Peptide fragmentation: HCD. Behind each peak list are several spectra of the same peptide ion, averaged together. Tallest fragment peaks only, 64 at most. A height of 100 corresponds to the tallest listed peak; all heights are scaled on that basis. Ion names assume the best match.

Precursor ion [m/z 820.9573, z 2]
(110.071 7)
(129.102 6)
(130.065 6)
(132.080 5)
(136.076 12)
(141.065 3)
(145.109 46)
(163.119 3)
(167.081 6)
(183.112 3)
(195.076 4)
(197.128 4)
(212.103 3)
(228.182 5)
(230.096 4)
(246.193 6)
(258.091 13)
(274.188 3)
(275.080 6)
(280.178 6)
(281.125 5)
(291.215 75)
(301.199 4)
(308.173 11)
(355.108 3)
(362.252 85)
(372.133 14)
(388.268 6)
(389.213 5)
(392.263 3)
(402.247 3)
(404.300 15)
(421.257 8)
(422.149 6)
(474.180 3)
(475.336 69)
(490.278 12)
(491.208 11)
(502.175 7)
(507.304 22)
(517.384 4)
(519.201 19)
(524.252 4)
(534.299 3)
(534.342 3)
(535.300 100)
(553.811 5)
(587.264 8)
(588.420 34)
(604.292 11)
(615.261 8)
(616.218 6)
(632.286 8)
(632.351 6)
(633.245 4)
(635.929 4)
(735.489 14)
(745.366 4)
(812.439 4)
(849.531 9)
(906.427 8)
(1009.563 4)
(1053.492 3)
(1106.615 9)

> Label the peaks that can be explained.
136.076 = immonium Y, 145.109 = tag ion, 212.103 = NP internal, 230.096 = PC[+57.0215]-CO internal, 258.091 = PC[+57.0215] internal, 274.188 = y1-NH3, 275.080 = C[+57.0215]N internal, 280.178 = a1, 291.215 = y1, 308.173 = b1, 362.252 = y2, 372.133 = NPC[+57.0215] internal, 421.257 = b2, 422.149 = C[+57.0215]NF internal, 475.336 = y3, 507.304 = a3, 519.201 = PC[+57.0215]NF internal, 535.300 = b3, 553.811 = y8++, 588.420 = y4, 632.286 = PC[+57.0215]NFI internal, 632.351 = b4, 735.489 = y5, 745.366 = PC[+57.0215]NFII internal, 812.439 = precursor-NH3++, 849.531 = y6, 906.427 = b6, 1009.563 = y7, 1053.492 = b7, 1106.615 = y8

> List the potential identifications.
{"[+144.1021]-YLNPC[+57.0215]NFIIAK[+144.1021]": "secure"}